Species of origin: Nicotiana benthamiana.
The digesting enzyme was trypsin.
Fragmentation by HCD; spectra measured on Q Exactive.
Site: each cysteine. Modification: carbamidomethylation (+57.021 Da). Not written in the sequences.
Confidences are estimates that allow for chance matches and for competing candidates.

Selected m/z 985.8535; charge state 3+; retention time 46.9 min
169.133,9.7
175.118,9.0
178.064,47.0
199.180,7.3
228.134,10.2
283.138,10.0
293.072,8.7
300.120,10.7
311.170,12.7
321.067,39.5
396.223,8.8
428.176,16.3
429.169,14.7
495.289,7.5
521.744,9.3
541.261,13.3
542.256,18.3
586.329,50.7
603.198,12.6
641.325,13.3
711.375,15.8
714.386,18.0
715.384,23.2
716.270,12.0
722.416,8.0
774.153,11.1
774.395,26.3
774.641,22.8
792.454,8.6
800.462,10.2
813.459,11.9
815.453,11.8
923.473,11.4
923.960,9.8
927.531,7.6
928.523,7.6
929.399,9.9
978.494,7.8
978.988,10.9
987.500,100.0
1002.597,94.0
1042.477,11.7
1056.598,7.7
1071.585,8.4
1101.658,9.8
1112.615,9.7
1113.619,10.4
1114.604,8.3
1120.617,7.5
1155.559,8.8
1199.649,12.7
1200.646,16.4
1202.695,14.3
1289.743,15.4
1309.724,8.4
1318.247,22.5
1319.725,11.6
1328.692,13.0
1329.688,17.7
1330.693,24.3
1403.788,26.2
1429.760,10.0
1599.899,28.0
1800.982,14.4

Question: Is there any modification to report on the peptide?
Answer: Modifications to report: none.

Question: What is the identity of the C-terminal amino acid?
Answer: Residue: lysine (K).

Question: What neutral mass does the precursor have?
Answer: 2954.539 Da, the result of (m/z minus 1.00728) times 3.

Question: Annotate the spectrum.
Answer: 1002.60 [y9]; 321.07 [b2]; 1599.90 [y15]; 1403.79 [y13]; 1318.25 [y25++]; 1289.74 [y12]; 1800.98 [y17]; 1202.70 [y11]; 311.17 [int. NPV]; 603.20 [b5]; 1042.48 [b9]; 800.46 [y15++]; 283.14 [int. PNA]; 929.40 [b8]; 1101.66 [y10]; 1155.56 [b10]; 396.22 [int. PNAI]; 293.07 [a2]; 792.45 [y7]; 1309.72 [y25-NH3++]; 1120.62 [y21++]; 495.29 [int. PNAIV]

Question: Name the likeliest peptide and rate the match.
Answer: CCPNAIVNLISNPVNSTVPIAAEVFKK
Assignment confidence: confident, 99%